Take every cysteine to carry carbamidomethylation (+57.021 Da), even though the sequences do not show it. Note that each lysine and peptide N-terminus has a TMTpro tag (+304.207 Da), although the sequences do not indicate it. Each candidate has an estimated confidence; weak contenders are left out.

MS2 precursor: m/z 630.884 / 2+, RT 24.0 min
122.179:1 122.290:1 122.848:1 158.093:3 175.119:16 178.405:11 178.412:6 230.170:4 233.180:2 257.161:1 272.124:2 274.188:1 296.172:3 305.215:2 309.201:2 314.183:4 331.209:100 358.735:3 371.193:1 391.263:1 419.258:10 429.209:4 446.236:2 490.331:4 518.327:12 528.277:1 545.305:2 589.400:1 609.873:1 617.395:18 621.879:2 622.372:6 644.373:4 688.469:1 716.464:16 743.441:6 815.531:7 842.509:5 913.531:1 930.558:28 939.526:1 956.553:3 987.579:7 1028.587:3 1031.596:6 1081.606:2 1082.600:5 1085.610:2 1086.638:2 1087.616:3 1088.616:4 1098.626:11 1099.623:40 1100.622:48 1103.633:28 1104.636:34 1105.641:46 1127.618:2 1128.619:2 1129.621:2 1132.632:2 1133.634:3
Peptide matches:
#1 NVVVVDGVR (confident, 99%)
Monoisotopic mass: 1259.7522 Da; Share of listed intensity explained: 49%; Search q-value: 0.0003; From protein: Trifunctional enzyme subunit beta, mitochondrial (HADHB, P55084); Residues: 53-61; Organism: Homo sapiens
Peak labels:
* 175.12 = y1
* 274.19 = y2
* 331.21 = y3
* 446.24 = y4
* 545.31 = y5
* 644.37 = y6
* 743.44 = y7
* 842.51 = y8
* 419.26 = b1
* 518.33 = b2
* 617.40 = b3
* 716.46 = b4
* 815.53 = b5
* 930.56 = b6
* 987.58 = b7
* 158.09 = y1-NH3
* 257.16 = y2-NH3
* 314.18 = y3-NH3
* 429.21 = y4-NH3
* 528.28 = y5-NH3
* 913.53 = b6-NH3
* 391.26 = a1
* 490.33 = a2
* 589.40 = a3
* 688.47 = a4
* 621.88 = p-H2O^2
* 622.37 = p-NH3^2
* 272.12 = internal-VDG
* 371.19 = internal-VVDG
* 305.22 = intact tag

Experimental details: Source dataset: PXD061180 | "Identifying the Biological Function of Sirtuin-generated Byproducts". Source organism: Homo sapiens. Sample details: strain: HCT116; material: cell lysate; extract: soluble fraction after 48-58 °C heat gradient; multiplexed treatments: water control, O-acetyl-ADP-ribose, ADP-ribose, nicotinamide, NAD, AMP (1 mM each). Enzyme used for proteolysis: trypsin. Spectra were recorded on Orbitrap Fusion Lumos using HCD fragmentation.